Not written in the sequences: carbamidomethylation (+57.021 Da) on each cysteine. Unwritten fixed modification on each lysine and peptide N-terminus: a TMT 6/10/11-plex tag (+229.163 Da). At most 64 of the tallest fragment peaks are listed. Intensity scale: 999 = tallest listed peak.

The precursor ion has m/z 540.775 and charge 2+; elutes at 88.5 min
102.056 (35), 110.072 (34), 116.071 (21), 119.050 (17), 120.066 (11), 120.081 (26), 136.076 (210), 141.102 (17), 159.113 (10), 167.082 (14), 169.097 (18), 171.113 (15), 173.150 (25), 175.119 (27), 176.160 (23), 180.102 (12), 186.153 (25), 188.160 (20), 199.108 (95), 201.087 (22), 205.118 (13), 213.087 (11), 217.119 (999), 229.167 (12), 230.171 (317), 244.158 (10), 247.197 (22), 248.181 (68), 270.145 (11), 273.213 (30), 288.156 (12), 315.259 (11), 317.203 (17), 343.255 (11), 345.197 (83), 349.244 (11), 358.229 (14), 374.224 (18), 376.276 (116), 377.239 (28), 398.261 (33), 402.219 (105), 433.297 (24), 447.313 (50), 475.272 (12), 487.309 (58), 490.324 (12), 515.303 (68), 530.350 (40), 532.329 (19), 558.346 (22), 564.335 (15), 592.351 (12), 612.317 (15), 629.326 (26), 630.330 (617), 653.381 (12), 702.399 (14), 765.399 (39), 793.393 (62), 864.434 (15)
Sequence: DGIDYAPT (prob. 99%)
Molecular formula: C45[13C]4H74N9[15N]O17; Theoretical neutral mass: 1079.5338 Da; Matched intensity: 75%; Bond coverage: 7 of 7; Protein: Oxygen-evolving enhancer protein 1 of photosystem II (PSBO_2, R1D369); Protein positions: 164-171; Organism: Emiliania huxleyi; Order taken from the database: none
Ions assigned:
ion	m/z
y(1)	120.066
y(2)	217.119
y(3)	288.156
b(1)	345.197
b(2)	402.219
b(3)	515.303
b(4)	630.330
b(5)	793.393
b(6)	864.434
y(1)-18	102.056
y(2)-18	199.108
y(3)-18	270.145
b(4)-18	612.317
a(1)	317.203
a(2)	374.224
a(3)	487.309
a(5)	765.399
int. AP-28	141.102
int. AP	169.097
int. GI	171.113
immonium Y	136.076
intact tag	230.171

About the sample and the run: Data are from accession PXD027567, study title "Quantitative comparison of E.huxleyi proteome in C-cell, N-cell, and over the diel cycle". The specimen is from Emiliania huxleyi. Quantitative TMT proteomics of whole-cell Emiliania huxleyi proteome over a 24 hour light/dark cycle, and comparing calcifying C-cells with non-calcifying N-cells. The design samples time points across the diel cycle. Proteolysis: trypsin. Fragmentation by HCD; spectra measured on Q Exactive HF.